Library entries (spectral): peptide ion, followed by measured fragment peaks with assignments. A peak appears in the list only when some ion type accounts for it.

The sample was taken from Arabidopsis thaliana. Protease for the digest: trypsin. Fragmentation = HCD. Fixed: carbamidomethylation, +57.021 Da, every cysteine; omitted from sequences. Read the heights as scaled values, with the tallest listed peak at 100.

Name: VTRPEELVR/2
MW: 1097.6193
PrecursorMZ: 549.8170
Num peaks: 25
112.086 14 imm. R-NH3
157.108 4 y(1)-H2O
158.092 7 y(1)-NH3
173.128 20 a(2)
175.118 66 y(1)
201.122 13 b(2)
356.687 7 b(6)²⁺
357.224 14 b(3)
370.246 5 y(3)-NH3
371.706 6 y(6)²⁺
387.269 12 y(3)
441.242 10 y(7)-NH3²⁺
449.756 7 y(7)²⁺
516.312 14 y(4)
540.812 15 p-H2O²⁺
541.309 18 p-H2O²⁺ iso1
583.314 9 b(5)
712.361 42 b(6)
742.408 100 y(6)
797.447 12 a(7)
825.444 45 b(7)
881.482 8 y(7)-NH3
896.519 26 a(8)
924.521 19 b(8)
982.533 19 y(8)-NH3
Reliability: high

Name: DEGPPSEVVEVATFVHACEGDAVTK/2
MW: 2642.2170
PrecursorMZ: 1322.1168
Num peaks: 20
302.098 38 b(3)
399.148 32 b(4)
411.190 42 internal-PPSE
418.263 34 y(4)
510.255 34 internal-PPSEV
590.316 30 y(6)
694.270 38 b(7)-H2O
811.356 37 b(8)
879.400 35 y(8)
910.419 41 b(9)
950.412 52 y(9)
1087.481 100 y(10)
1171.577 34 y(22)²⁺
1186.540 55 y(11)
1333.621 57 y(12)
1434.648 62 y(13)
1505.704 71 y(14)
1604.776 44 y(15)
1733.821 51 y(16)
1832.889 34 y(17)
Reliability: high

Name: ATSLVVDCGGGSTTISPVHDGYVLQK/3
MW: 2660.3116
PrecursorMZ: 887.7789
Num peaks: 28
173.092 21 b(2)
242.114 76 b(3)-H2O
257.159 22 y(2)-H2O
258.145 35 y(2)-NH3
275.172 20 y(2)
300.191 19 internal-SLV
345.213 29 a(4)
355.198 55 b(4)-H2O
373.208 33 b(4)
388.258 22 y(3)
454.270 21 b(5)-H2O
472.277 26 b(5)
487.327 22 y(4)
707.407 37 y(6)
822.431 26 y(7)
842.424 76 y(16)-H2O²⁺
908.464 27 y(18)²⁺
959.496 55 y(8)
988.487 15 y(19)²⁺
1046.004 16 y(20)²⁺
1095.525 21 y(21)²⁺
1145.063 17 y(22)²⁺
1155.611 95 y(10)
1242.645 100 y(11)
1355.729 46 y(12)
1456.773 29 y(13)
1557.815 21 y(14)
1815.901 24 y(18)
Reliability: high

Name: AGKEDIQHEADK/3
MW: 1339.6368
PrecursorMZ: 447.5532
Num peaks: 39
129.065 6 b(2)
129.102 100 y(1)-H2O
130.086 23 y(1)-NH3
147.112 21 y(1)
186.123 22 internal-GK
227.066 3 internal-ED-H2O
239.114 6 internal-HE-CO
245.077 8 internal-ED
249.098 13 internal-HE-H2O
262.140 13 y(2)
267.109 17 internal-HE
300.144 5 y(5)²⁺
315.166 5 y(3)-H2O
320.135 7 internal-HEA-H2O
333.177 14 y(3)
338.146 4 internal-HEA
355.165 4 y(6)-H2O²⁺
355.662 4 y(6)-NH3²⁺
368.193 4 b(4)-H2O
386.204 7 b(4)
420.715 3 y(7)²⁺
430.194 6 internal-GKED
444.209 10 y(4)-H2O
453.173 14 internal-HEAD
462.220 16 y(4)
478.229 3 y(8)²⁺
483.219 3 b(5)-H2O
501.231 16 b(5)
533.744 5 y(9)-H2O²⁺
542.750 5 y(9)²⁺
596.299 3 b(6)-H2O
599.278 22 y(5)
614.313 7 b(6)
709.329 5 y(6)-H2O
710.313 12 y(6)-NH3
727.337 5 y(6)
840.417 4 y(7)
955.443 4 y(8)
1084.491 4 y(9)
Reliability: high

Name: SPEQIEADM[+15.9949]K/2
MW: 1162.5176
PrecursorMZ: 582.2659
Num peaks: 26
129.102 100 y(1)-H2O
130.086 35 y(1)-NH3
147.112 61 y(1)
157.097 67 a(2)
185.091 58 b(2)
186.093 10 b(2) iso1
230.150 39 y(2)-CH4SO
294.148 45 y(2)
296.124 18 b(3)-H2O
314.133 24 b(3)
353.182 11 internal-EQI-H2O
355.160 38 internal-PEQ
371.194 14 internal-EQI
409.176 12 y(3)
416.216 17 y(4)-CH4SO
442.193 15 b(4)
480.208 23 y(4)
545.255 25 y(5)-CH4SO
609.253 28 y(5)
658.338 48 y(6)-CH4SO
722.341 35 y(6)
786.399 22 y(7)-CH4SO
832.378 17 y(7)-H2O
833.367 20 y(7)-NH3
915.440 27 y(8)-CH4SO
979.447 20 y(8)
Reliability: high